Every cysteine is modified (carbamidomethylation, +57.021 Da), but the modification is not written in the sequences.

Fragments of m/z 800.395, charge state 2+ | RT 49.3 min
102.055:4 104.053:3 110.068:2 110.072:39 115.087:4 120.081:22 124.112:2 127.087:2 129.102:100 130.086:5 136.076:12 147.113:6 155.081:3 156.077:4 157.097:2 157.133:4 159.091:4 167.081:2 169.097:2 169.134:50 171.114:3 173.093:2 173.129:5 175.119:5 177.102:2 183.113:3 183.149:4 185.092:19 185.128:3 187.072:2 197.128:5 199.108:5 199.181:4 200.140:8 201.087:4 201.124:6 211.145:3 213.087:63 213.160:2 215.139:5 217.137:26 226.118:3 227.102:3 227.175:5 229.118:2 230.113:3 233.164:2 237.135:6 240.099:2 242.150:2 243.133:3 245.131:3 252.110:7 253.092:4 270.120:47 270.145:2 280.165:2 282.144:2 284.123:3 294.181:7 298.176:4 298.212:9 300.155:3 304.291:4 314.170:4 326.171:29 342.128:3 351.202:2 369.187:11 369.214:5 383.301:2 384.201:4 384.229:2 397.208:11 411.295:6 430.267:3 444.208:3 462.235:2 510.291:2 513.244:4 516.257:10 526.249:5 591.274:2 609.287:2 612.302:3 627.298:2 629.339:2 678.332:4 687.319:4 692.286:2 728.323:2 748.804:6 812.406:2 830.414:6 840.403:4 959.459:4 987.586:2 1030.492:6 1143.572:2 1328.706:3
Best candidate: LMPDLAESNIFVHN
Confidence: high
Theoretical neutral mass: 1598.7763 Da
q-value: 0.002
Source protein: UspA domain-containing protein (BOX15_Mlig030568g1, A0A267FK68)
Residues: 88-101
Precursor neutral mass: 1598.775 Da
Termini: one end was not made by the enzyme
Order not fixed by the main ion series: L1-M2, P3-D4, S8-N9, H13-N14
Annotation: immonium E at 102.055 | immonium M at 104.053 | immonium H at 110.072 | immonium F at 120.081 | a2 at 217.137 | b2 at 245.131 | y2-H2O at 252.110 | y2-NH3 at 253.092 | y2 at 270.120 | internal-DLA at 300.155 | internal-LAE at 314.170 | internal-PDL at 326.171 | y3 at 369.187 | internal-FVH at 384.201 | internal-PDLA at 397.208 | internal-ESNI at 444.208 | internal-SNIF at 462.235 | y4 at 516.257 | internal-PDLAE at 526.249 | y5 at 629.339 | y12++ at 678.332 | y7-H2O at 812.406 | y7 at 830.414 | y8 at 959.459 | y9 at 1030.492 | y10 at 1143.572

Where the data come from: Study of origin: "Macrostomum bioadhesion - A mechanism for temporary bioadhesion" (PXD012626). The sample originates from Macrostomum lignano. Digestion was done with trypsin. Acquisition details: instrument Q Exactive, fragmentation HCD.